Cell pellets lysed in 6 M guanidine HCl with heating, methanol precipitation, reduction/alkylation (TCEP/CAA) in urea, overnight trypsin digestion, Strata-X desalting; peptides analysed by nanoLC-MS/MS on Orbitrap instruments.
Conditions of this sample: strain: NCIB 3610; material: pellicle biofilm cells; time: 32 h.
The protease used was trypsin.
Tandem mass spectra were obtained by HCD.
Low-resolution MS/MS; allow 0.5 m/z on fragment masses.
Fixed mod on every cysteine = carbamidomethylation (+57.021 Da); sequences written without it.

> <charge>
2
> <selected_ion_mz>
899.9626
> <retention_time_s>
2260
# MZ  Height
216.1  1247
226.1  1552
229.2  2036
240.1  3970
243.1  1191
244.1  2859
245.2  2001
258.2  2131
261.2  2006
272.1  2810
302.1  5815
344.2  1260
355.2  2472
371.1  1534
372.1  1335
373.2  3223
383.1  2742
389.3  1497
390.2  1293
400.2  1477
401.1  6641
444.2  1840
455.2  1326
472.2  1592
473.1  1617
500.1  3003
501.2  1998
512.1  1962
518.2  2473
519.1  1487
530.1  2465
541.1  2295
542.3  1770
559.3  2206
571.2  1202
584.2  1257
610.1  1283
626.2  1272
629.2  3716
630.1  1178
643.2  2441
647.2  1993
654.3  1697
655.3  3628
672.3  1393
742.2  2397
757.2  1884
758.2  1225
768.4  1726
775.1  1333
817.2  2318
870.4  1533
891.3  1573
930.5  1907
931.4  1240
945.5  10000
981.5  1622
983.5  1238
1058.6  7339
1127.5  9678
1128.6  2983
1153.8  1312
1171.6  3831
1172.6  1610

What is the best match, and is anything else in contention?
- EKWDIPVYLHQNEK (90%)
- EKWDIPVYLHQENK (10%)

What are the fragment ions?
240.1 -> b2-H2O+, 258.2 -> b2+, 444.2 -> b3+, 518.2 -> y4+, 541.1 -> b4-H2O+, 559.3 -> b4+, 654.3 -> b5-H2O+, 655.3 -> y5+, 672.3 -> b5+, 768.4 -> y6+, 931.4 -> y7+, 1127.5 -> y9+, 1128.6 -> y9+ iso1

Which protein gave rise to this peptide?
Probable metallo-hydrolase YqgX (yqgX, P54501), residues 68 to 81.

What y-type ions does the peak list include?
y4, y5, y6, y7 and y9.

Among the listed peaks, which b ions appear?
b2, b3, b4 and b5.

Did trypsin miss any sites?
Number missed: 1, directly after K2.